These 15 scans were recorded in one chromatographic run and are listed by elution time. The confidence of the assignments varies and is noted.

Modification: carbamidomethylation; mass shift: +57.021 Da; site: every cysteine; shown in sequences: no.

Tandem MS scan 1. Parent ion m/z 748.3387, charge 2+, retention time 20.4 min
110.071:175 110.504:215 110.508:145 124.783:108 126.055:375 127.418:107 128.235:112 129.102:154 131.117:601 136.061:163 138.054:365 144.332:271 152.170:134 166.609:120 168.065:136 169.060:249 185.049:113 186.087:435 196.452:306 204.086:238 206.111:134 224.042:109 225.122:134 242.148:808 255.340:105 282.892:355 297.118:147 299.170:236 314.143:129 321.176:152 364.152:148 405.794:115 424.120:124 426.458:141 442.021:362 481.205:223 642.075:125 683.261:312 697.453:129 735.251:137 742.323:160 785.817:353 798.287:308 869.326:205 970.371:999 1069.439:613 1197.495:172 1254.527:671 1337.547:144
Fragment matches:
* 321.176 = y3 +SSK
* 481.205 = y4 +C
* 683.261 = y6 +SD
* 798.287 = y7 +D
* 869.326 = y8 +A
* 970.371 = y9 +T
* 1069.439 = y10 +V
* 1197.495 = y11 +Q
* 1254.527 = y12 +G
* 242.148 = b2 +LQ
* 299.170 = b3 +G
* 129.102 = y1-H2O
* 225.122 = b2-NH3
* 314.143 = int(QGQ)
Proposed peptides:
1. LQGQVTADSDCSSK | 99%
Precursor error: +0.5 ppm
Explained intensity: 42%
Bonds covered: 9 of 13
Source protein: Thyroid hormone receptor interactor 11 (TRIP11, A0A671X5V3)
Organism: Sparus aurata

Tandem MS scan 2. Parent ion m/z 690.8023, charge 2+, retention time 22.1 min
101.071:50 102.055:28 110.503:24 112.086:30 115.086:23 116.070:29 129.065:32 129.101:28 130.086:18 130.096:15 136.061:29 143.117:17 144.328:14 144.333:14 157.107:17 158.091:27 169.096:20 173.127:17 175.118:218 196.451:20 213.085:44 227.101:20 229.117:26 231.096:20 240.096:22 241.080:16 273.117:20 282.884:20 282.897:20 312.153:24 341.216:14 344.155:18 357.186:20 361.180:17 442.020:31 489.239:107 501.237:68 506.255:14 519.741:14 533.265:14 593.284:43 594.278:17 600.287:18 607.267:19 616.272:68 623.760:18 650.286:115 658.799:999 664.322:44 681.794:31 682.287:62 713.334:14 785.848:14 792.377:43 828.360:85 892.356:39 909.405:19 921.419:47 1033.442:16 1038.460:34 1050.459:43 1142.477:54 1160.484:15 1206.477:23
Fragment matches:
* 175.118 = y1 +R
* 361.180 = y3 +AD
* 489.239 = y4 +Q
* 357.186 = b3 +RAE
* 892.356 = b7
* 1206.477 = b10 +QAD
* 157.107 = y1-H2O
* 158.091 = y1-NH3
* 273.117 = y2-NH3
* 344.155 = y3-NH3
* 1160.484 = y10-CH4SO
* 713.334 = b6-CH4SO
* 828.360 = b7-CH4SO
* 1142.477 = b10-CH4SO
* 658.799 = precursor-CH4SO 2+
* 681.794 = precursor-H2O 2+
* 682.287 = precursor-NH3 2+
* 101.071 = immonium Q
* 102.055 = immonium E
* 112.086 = immonium R-NH3
Proposed peptides:
1. RAECM(+15.99)LDQADR | 90%
Precursor error: -1.5 ppm
Explained intensity: 61%
Bonds covered: 4 of 10
Source protein: Lymphocyte cytosolic protein 1 (L-plastin) (LCP1, A0A671TQQ4)
Organism: Sparus aurata

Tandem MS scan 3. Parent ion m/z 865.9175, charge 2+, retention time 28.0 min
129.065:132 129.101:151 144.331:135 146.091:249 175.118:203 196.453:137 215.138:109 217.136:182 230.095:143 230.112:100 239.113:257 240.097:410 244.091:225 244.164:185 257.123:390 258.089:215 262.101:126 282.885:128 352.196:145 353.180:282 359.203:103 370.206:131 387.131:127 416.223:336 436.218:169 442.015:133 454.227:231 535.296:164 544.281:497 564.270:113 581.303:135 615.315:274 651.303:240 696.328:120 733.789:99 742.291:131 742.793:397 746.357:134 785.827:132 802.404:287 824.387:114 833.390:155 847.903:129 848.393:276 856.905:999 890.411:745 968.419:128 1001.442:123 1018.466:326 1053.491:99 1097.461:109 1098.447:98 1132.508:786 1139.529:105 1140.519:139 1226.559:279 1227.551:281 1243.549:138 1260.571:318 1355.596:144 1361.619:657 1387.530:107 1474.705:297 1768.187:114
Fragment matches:
* 175.118 = y1 +R
* 359.203 = y3 +PS
* 416.223 = y4 +G
* 544.281 = y6 +GA
* 615.315 = y7 +A
* 746.357 = y8 +M
* 833.390 = y9 +S
* 890.411 = y10 +G
* 1018.466 = y11 +Q
* 1132.508 = y12 +N
* 1260.571 = y13 +Q
* 1361.619 = y14 +T
* 1474.705 = y15 +L
* 257.123 = b2 +QQ
* 370.206 = b3 +L
* 1001.442 = y11-NH3
* 1243.549 = y13-NH3
* 239.113 = b2-H2O
* 240.097 = b2-NH3
* 352.196 = b3-H2O
* 353.180 = b3-NH3
* 454.227 = b4-NH3
* 581.303 = b5-H2O
* 696.328 = b6-NH3
* 824.387 = b7-NH3
* 1226.559 = b12-H2O
* 1355.596 = b14-NH3
* 856.905 = precursor-H2O 2+
* 129.065 = int(AG)
* 215.138 = int(LT)
* 230.112 = int(TQ)
* 1227.551 = b12-H2O iso1
Proposed peptides:
1. QQLTQNQGSMAGAGPSR | 99%
Precursor error: +2.2 ppm
Explained intensity: 64%
Bonds covered: 13 of 16
Source protein: Pre-mRNA-splicing regulator WTAP (WTAP, A0A671V481)
Organism: Sparus aurata
Looks chimeric with: SSSLESSSNSISSSTNR, 2+, precursor 865.40. Ions: b3 262.101, y5 564.270, y6 651.303, y11 1139.529

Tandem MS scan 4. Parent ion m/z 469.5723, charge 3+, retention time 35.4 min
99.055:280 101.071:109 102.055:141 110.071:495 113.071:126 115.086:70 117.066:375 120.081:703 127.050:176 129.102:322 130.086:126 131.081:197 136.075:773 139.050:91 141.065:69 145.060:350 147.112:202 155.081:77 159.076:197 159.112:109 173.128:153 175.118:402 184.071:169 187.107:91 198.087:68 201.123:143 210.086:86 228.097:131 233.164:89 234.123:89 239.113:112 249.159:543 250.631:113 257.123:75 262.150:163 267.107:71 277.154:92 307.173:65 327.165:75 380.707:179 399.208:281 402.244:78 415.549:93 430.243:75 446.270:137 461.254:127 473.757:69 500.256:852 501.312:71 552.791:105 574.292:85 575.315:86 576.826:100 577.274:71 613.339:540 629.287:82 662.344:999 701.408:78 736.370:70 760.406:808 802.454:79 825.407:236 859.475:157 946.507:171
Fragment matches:
* 175.118 = y1 +R
* 262.150 = y2 +S
* 399.208 = y3 +H
* 500.256 = y4 +T
* 250.631 = y4 2+
* 613.339 = y5 +I
* 307.173 = y5 2+
* 760.406 = y6 +F
* 380.707 = y6 2+
* 859.475 = y7 +V
* 430.243 = y7 2+
* 946.507 = y8 +S
* 473.757 = y8 2+
* 552.791 = y10 2+ +GT
* 145.060 = b2 +GS
* 127.050 = b2-H2O
* 184.071 = b3-H2O
* 629.287 = b8-H2O
* 117.066 = a2
* 131.081 = int(GT-CO)
* 141.065 = int(GT-H2O)
* 159.076 = int(GT)
* 159.112 = int(SV-CO)
* 187.107 = int(SV)
* 239.113 = int(TH)
* 110.071 = immonium H
* 120.081 = immonium F
Proposed peptides:
1. GSGTGTSVFITHSR | 99%
Precursor error: +0.1 ppm
Explained intensity: 53%
Bonds covered: 10 of 13
Source protein: Metalloendopeptidase (MEP1B, A0A671UT47)
Organism: Sparus aurata

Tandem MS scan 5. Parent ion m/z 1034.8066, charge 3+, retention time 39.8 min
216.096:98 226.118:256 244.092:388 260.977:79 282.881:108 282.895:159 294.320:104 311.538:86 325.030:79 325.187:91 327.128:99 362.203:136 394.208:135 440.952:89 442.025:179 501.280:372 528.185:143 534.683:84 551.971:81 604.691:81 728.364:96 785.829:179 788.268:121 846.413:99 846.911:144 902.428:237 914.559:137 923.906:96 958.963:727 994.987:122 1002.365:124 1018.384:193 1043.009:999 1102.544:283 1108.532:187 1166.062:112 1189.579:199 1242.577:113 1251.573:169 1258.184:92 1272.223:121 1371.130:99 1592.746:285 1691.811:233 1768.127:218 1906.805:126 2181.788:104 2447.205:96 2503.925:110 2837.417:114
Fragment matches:
* 362.203 = y3 +TNK
* 728.364 = y6 +HQT
* 902.428 = y8 +SS
* 1102.544 = y10 +SL
* 1189.579 = y11 +S
* 1592.746 = y15
* 1691.811 = y16 +V
* 846.413 = y16 2+
* 958.963 = y18 2+ +PQ
* 1043.009 = y20 2+ +PA
* 1108.532 = y21 2+ +M
* 244.092 = b2 +NE
* 1018.384 = b9
* 1242.577 = y24-NH3 2+
* 327.128 = b3-H2O
* 216.096 = a2
* 226.118 = int(PQ)
* 325.187 = int(PQV)
* 394.208 = int(PAPQ)
* 846.911 = y16 2+ iso1
Proposed peptides:
1. NETEQGNNMPAPQVTSSQSSLSSHQTTNK | 90%
Precursor error: +0.8 ppm
Explained intensity: 57%
Bonds covered: 11 of 28
Source protein: Myosin tail domain-containing protein (LOC115593208, A0A671VLB5)
Organism: Sparus aurata

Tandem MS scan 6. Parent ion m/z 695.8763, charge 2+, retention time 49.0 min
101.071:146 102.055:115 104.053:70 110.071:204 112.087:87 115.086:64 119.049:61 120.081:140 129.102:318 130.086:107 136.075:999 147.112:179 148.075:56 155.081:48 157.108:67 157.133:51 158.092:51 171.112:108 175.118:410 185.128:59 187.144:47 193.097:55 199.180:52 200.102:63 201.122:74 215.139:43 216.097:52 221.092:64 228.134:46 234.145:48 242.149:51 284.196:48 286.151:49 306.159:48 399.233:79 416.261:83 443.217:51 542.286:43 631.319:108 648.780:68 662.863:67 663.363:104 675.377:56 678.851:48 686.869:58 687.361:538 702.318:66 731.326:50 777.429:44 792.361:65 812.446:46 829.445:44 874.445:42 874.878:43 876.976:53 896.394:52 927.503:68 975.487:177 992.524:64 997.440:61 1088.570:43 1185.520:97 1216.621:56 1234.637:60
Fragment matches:
* 175.118 = y1 +R
* 416.261 = y3 +IQ
* 829.445 = y7
* 1234.637 = y10 +LEY
* 399.233 = b3 +RLE
* 675.377 = b5 +YI
* 975.487 = b8 +NGE
* 1088.570 = b9 +I
* 1216.621 = b10 +Q
* 157.108 = y1-H2O
* 158.092 = y1-NH3
* 286.151 = y2-NH3
* 686.869 = precursor-H2O 2+
* 687.361 = precursor-NH3 2+
* 228.134 = int(IN)
* 242.149 = int(IQ)
* 101.071 = immonium Q
* 102.055 = immonium E
* 112.087 = immonium R-NH3
* 136.075 = immonium Y
Proposed peptides:
1. RLEYINGEIQR | 99%
Precursor error: +1.1 ppm
Explained intensity: 49%
Bonds covered: 7 of 10
Source protein: Prefoldin subunit 6 (PFDN6, A0A671WJ76)
Organism: Sparus aurata

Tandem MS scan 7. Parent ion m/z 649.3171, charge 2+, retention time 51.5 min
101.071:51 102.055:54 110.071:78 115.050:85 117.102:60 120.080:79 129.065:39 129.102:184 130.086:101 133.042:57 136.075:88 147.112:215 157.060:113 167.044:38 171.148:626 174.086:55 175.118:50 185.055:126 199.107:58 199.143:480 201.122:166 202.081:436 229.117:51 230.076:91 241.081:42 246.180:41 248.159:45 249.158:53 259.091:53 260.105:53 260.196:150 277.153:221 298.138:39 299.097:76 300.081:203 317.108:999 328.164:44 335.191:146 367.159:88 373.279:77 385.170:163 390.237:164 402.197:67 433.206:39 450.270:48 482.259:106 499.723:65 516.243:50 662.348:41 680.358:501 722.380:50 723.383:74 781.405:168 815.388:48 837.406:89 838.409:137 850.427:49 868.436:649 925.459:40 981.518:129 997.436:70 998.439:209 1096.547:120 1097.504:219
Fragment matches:
* 147.112 = y1 +K
* 248.159 = y2 +T
* 335.191 = y3 +S
* 482.259 = y4 +F
* 680.358 = y6 +PT
* 781.405 = y7 +T
* 868.436 = y8 +S
* 981.518 = y9 +I
* 1096.547 = y10 +D
* 202.081 = b2 +SN
* 317.108 = b3 +D
* 129.102 = y1-H2O
* 130.086 = y1-NH3
* 662.348 = y6-H2O
* 850.427 = y8-H2O
* 185.055 = b2-NH3
* 299.097 = b3-H2O
* 300.081 = b3-NH3
* 174.086 = a2
* 199.107 = int(TP)
* 201.122 = int(IS)
* 229.117 = int(DI)
* 230.076 = int(ND)
* 433.206 = int(PTFS)
* 120.080 = immonium F
Proposed peptides:
1. SNDISTPTFSTK | 99%
Precursor error: -0.1 ppm
Explained intensity: 54%
Bonds covered: 9 of 11
Source protein: Proteasome (prosome, macropain) assembly chaperone 3 (PSMG3, A0A671TYJ9)
Organism: Sparus aurata
Looks chimeric with: VVVCDNGTGFVK, 2+, precursor 647.83. Ions: b2 199.143, y2 246.180, y4 450.270, y7 722.380, y8 837.406, y9 997.436

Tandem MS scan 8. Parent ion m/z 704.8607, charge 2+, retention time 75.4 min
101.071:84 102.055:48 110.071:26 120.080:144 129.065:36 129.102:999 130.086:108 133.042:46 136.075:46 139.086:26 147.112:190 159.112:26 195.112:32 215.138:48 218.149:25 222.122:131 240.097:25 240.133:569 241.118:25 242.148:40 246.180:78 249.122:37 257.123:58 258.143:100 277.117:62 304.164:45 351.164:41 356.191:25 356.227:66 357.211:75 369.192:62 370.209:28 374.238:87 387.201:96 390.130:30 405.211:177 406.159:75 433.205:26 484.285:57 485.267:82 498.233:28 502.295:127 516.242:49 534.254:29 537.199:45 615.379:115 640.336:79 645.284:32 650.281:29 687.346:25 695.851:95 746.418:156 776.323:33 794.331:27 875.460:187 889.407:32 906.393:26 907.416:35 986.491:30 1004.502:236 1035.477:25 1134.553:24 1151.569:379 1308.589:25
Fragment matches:
* 147.112 = y1 +K
* 246.180 = y2 +V
* 374.238 = y3 +Q
* 502.295 = y4 +Q
* 615.379 = y5 +I
* 746.418 = y6 +M
* 875.460 = y7 +E
* 1004.502 = y8 +E
* 1151.569 = y9 +F
* 640.336 = y10 2+ +K
* 258.143 = b2 +EK
* 405.211 = b3 +F
* 534.254 = b4 +E
* 794.331 = b6 +EM
* 907.416 = b7 +I
* 1035.477 = b8 +Q
* 129.102 = y1-H2O
* 130.086 = y1-NH3
* 356.227 = y3-H2O
* 357.211 = y3-NH3
* 484.285 = y4-H2O
* 485.267 = y4-NH3
* 986.491 = y8-H2O
* 1134.553 = y9-NH3
* 240.133 = b2-H2O
* 241.118 = b2-NH3
* 387.201 = b3-H2O
* 516.242 = b4-H2O
* 645.284 = b5-H2O
* 776.323 = b6-H2O
* 889.407 = b7-H2O
* 102.055 = a1
* 695.851 = precursor-H2O 2+
* 242.148 = int(IQ)
* 249.122 = int(FE-CO)
* 257.123 = int(QQ)
* 277.117 = int(FE)
* 356.191 = int(QQV)
* 370.209 = int(IQQ)
* 390.130 = int(EEM)
* 406.159 = int(FEE)
* 537.199 = int(FEEM)
* 101.071 = immonium Q
* 120.080 = immonium F
Proposed peptides:
1. EKFEEMIQQVK | 99%
Precursor error: +0.0 ppm
Explained intensity: 87%
Bonds covered: 10 of 10
Source protein: T-complex protein 1 subunit epsilon (CCT5, A0A671XH78)
Organism: Sparus aurata

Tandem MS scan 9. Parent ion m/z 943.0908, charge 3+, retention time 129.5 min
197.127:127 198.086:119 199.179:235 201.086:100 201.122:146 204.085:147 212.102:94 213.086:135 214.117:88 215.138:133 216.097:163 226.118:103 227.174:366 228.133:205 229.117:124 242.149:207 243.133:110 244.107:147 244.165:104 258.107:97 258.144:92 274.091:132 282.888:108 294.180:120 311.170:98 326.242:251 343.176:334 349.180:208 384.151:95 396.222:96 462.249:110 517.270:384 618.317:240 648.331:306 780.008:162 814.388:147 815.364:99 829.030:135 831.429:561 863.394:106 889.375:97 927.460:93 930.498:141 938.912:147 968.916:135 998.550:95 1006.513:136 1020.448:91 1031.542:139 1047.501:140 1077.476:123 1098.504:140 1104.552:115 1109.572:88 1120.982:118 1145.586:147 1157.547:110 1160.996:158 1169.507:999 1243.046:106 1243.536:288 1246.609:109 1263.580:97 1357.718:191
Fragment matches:
* 349.180 = y3 +SSR
* 863.394 = y8
* 889.375 = y17 2+
* 938.912 = y18 2+ +V
* 1020.448 = y19 2+ +Y
* 1077.476 = y20 2+ +N
* 1120.982 = y21 2+ +S
* 1169.507 = y22 2+ +P
* 1243.046 = y23 2+ +F
* 829.030 = y23 3+
* 343.176 = b3 +VGW
* 1160.996 = y22-NH3 2+
* 228.133 = int(LGG)
Proposed peptides:
1. VGWFPSNYVQEELGGADDRGEGDSSR | 90%
Precursor error: +0.9 ppm
Explained intensity: 26%
Bonds covered: 9 of 25
Source protein: Cytoplasmic protein (NCK2, A0A671XWM3)
Organism: Sparus aurata

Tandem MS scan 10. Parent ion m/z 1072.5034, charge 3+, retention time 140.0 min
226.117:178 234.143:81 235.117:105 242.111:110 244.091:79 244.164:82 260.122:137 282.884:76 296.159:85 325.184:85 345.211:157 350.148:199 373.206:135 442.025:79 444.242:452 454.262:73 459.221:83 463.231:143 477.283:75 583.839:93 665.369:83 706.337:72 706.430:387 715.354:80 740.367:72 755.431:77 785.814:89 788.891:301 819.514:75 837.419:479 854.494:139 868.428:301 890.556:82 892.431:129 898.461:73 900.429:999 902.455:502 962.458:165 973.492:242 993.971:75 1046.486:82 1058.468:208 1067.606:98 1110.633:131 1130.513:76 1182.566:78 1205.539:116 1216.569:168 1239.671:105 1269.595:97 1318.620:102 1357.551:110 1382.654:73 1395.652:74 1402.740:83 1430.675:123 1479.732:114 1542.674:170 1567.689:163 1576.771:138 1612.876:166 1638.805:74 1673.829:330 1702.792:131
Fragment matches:
* 1182.566 = y11
* 1269.595 = y12 +S
* 1479.732 = y14 +PL
* 740.367 = y14 2+
* 1576.771 = y15 +P
* 788.891 = y15 2+
* 1673.829 = y16 +P
* 837.419 = y16 2+
* 715.354 = b6
* 1058.468 = b9 +PMD
* 1382.654 = b12 +PQV
* 1542.674 = b13 +C
* 444.242 = y4-H2O
* 325.184 = int(PQV)
Proposed peptides:
1. FPHYVAPMDPQVCPPPLSSSQSMISSLDK | 90%
Precursor error: -7.9 ppm
Explained intensity: 27%
Bonds covered: 8 of 28
Source protein: Oxysterol-binding protein (LOC115575913, A0A671TXE6)
Organism: Sparus aurata

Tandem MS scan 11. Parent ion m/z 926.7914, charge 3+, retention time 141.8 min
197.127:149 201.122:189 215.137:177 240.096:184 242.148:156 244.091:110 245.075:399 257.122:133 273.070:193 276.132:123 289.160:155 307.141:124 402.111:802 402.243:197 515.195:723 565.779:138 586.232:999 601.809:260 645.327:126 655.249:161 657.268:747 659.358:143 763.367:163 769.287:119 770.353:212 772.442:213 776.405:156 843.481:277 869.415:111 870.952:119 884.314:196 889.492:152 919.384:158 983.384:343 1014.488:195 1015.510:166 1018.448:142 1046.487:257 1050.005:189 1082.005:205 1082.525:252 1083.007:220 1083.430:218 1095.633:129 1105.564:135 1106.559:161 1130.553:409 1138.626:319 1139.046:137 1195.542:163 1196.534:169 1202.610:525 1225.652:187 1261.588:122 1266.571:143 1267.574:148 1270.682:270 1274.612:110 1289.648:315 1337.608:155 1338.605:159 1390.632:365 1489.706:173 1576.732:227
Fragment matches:
* 289.160 = y2 +NR
* 402.243 = y3 +L
* 776.405 = y6 +M(+15.99)NI
* 889.492 = y7 +L
* 1105.564 = y9 +SE
* 1202.610 = y10 +P
* 601.809 = y10 2+
* 1289.648 = y11 +S
* 645.327 = y11 2+
* 659.358 = b5
* 772.442 = b6 +L
* 843.481 = b7 +A
* 1130.553 = b10 +GDD
* 565.779 = b10 2+
* 1261.588 = b11 +M
* 1390.632 = b12 +E
* 1489.706 = b13 +V
* 1576.732 = b14 +S
* 1225.652 = y11-CH4SO
* 242.148 = int(LAG)
* 244.091 = int(AGD)
* 1106.559 = y9 iso1
Proposed peptides:
1. RVFQQLAGDDMEVSPSELM(+15.99)NILNR | 99%
Precursor error: +1.7 ppm
Explained intensity: 31%
Bonds covered: 13 of 23
Source protein: Calpain small 1a (capns1a, U5YQT2)
Organism: Sparus aurata

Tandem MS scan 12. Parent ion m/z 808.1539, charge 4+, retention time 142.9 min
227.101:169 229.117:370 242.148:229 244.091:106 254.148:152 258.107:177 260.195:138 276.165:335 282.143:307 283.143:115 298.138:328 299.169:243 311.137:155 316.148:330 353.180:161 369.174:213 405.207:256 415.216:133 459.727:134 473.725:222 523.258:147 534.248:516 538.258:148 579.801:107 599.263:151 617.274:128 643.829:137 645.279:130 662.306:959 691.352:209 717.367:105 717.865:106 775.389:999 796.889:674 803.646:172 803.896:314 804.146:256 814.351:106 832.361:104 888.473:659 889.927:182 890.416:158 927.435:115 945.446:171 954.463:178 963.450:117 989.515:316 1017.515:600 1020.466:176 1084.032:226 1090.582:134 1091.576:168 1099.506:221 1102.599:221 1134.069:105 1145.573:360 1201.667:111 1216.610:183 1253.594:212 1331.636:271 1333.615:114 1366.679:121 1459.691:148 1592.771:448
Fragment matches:
* 260.195 = y2 +LK
* 1253.594 = y10
* 1366.679 = y11 +L
* 1592.771 = y13 +PE
* 796.889 = y13 2+
* 889.927 = y14 2+ +W
* 1084.032 = y17 2+ +LQF
* 299.169 = b3 +QGL
* 954.463 = y15-H2O 2+
* 282.143 = b3-NH3
* 353.180 = b4-NH3
* 538.258 = b6-NH3
* 473.725 = b10-H2O 2+
* 523.258 = b11-H2O 2+
* 579.801 = b12-H2O 2+
* 643.829 = b13-H2O 2+
* 717.367 = b14-H2O 2+
* 803.646 = precursor-H2O 4+
* 803.896 = precursor-NH3 4+
* 242.148 = int(GLA)
* 717.865 = b14-H2O 2+ iso1
* 804.146 = precursor-NH3 4+ iso1
Proposed peptides:
1. QGLANAGQSHVLQFWPELSEEERDTFLK | 90%
Precursor error: +0.8 ppm
Explained intensity: 31%
Bonds covered: 7 of 27
Source protein: UDP-N-acetylglucosamine pyrophosphorylase 1, like 1 (UAP1L1, A0A671YFM0)
Organism: Sparus aurata

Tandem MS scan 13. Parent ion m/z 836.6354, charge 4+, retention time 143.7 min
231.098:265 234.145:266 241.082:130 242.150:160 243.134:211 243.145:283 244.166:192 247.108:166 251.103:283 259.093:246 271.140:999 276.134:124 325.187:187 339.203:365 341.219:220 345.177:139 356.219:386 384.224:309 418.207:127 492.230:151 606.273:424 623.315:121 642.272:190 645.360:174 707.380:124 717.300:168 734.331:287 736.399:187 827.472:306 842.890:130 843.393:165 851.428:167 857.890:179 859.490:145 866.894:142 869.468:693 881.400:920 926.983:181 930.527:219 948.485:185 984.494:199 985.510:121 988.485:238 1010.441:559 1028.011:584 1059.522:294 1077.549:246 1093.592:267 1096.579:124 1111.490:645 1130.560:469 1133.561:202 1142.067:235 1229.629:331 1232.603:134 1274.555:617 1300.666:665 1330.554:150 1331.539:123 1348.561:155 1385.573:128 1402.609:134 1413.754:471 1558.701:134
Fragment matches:
* 234.145 = y2 +SK
* 492.230 = y4 +EE
* 606.273 = y5 +N
* 734.331 = y6 +Q
* 881.400 = y7 +F
* 1010.441 = y8 +E
* 1111.490 = y9 +T
* 1274.555 = y10 +Y
* 1402.609 = y11 +Q
* 271.140 = b4
* 384.224 = b5 +I
* 345.177 = y3-H2O
* 717.300 = y6-NH3
* 857.890 = b17-NH3 2+
* 243.145 = a4
* 339.203 = int(PIQ)
Proposed peptides:
1. GAAAIFMM(+15.99)QLDDHLGGSPIQYTEFQNEESK | 50%
2. GAAAIFM(+15.99)MQLDDHLGGSPIQYTEFQNEESK | 40%
These differ only in where the modification sits.
Source protein: Scinderin like a (scinla, A0A671V506)
Organism: Sparus aurata

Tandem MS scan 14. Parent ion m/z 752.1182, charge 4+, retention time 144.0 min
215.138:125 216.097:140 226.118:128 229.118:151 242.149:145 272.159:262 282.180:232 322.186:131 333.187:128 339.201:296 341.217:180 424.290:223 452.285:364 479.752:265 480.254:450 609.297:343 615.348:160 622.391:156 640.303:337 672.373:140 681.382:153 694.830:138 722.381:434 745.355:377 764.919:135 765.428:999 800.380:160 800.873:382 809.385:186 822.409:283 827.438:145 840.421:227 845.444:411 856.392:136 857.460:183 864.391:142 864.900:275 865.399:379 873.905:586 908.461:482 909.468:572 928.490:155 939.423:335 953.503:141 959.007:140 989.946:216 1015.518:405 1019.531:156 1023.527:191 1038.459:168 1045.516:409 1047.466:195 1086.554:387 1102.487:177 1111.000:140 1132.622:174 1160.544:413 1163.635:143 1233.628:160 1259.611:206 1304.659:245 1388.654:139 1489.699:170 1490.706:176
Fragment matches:
* 333.187 = y3 +SAR
* 480.254 = y4 +F
* 609.297 = y5 +E
* 722.381 = y6 +L
* 908.461 = y7 +W
* 1045.516 = y8 +H
* 1160.544 = y9 +D
* 1259.611 = y10 +V
* 1388.654 = y11 +E
* 694.830 = y11 2+
* 1489.699 = y12 +T
* 745.355 = y12 2+
* 809.385 = y13 2+ +Q
* 873.905 = y14 2+ +E
* 939.423 = y15 2+ +M
* 989.946 = y16 2+ +T
* 1111.000 = y19 2+ +GAN
* 339.201 = b4
* 452.285 = b5 +L
* 622.391 = b7 +GL
* 800.380 = y13-H2O 2+
* 800.873 = y13-NH3 2+
* 864.900 = y14-H2O 2+
* 865.399 = y14-NH3 2+
* 1038.459 = y17-NH3 2+
* 1102.487 = y19-NH3 2+
* 424.290 = a5
* 216.097 = int(NT)
* 229.118 = int(EV)
* 242.149 = int(ALG)
* 282.180 = int(PAL)
* 615.348 = int(PALGLY)
* 1490.706 = y12 iso1
Proposed peptides:
1. VAPALGLYGANTMEQTEVDHWLEFSAR | 99%
Precursor error: +1.6 ppm
Explained intensity: 54%
Bonds covered: 18 of 26
Source protein: Bifunctional glutamate/proline--tRNA ligase (EPRS1, A0A671YUF6)
Organism: Sparus aurata

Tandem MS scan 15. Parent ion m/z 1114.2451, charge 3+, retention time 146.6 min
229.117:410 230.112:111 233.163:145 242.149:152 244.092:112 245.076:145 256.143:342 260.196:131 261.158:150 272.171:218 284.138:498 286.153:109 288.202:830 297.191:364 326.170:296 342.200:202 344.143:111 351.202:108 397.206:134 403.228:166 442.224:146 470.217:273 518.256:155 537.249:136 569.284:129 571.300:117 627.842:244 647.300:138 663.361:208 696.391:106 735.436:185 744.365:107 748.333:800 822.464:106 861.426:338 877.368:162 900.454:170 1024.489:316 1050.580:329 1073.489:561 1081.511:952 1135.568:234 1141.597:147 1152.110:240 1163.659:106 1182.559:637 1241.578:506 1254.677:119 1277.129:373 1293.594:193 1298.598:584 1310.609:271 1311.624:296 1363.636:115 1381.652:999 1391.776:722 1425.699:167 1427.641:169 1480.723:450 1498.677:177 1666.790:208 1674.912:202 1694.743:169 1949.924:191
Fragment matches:
* 288.202 = y2 +IR
* 403.228 = y3 +D
* 518.256 = y4 +D
* 647.300 = y5 +E
* 861.426 = y7 +IT
* 1024.489 = y8 +Y
* 1081.511 = y9 +G
* 1182.559 = y10 +T
* 1310.609 = y11 +Q
* 1381.652 = y12 +A
* 1480.723 = y13 +V
* 1666.790 = y14 +W
* 1949.924 = y16 +PW
* 229.117 = b2 +DL
* 342.200 = b3 +L
* 735.436 = b7
* 1163.659 = b11
* 1391.776 = b13 +VE
* 696.391 = b13 2+
* 1674.912 = b15 +PW
* 1293.594 = y11-NH3
* 1363.636 = y12-H2O
* 230.112 = int(QT)
* 245.076 = int(ED)
* 256.143 = int(PW-CO)
* 284.138 = int(PW)
* 286.153 = int(WV)
* 297.191 = int(PAK)
* 326.170 = int(PVE)
* 344.143 = int(DDI)
* 470.217 = int(PWW)
* 569.284 = int(PWWV)
* 1311.624 = y11 iso1
Proposed peptides:
1. DLLPAKPVEISVEPWWVAQTGYITEDDIR | 98%
Precursor error: +3.2 ppm
Explained intensity: 60%
Bonds covered: 17 of 28
Source protein: Family with sequence similarity 91 member A1 (FAM91A1, A0A671V057)
Organism: Sparus aurata

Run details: Derived from Sparus aurata. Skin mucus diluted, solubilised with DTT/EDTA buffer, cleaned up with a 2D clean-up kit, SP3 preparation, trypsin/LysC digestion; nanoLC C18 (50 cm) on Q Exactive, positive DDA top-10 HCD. Sample conditions: material: skin mucus; treatment: hypoxia. Enzyme: trypsin. Acquisition instrument: Q Exactive.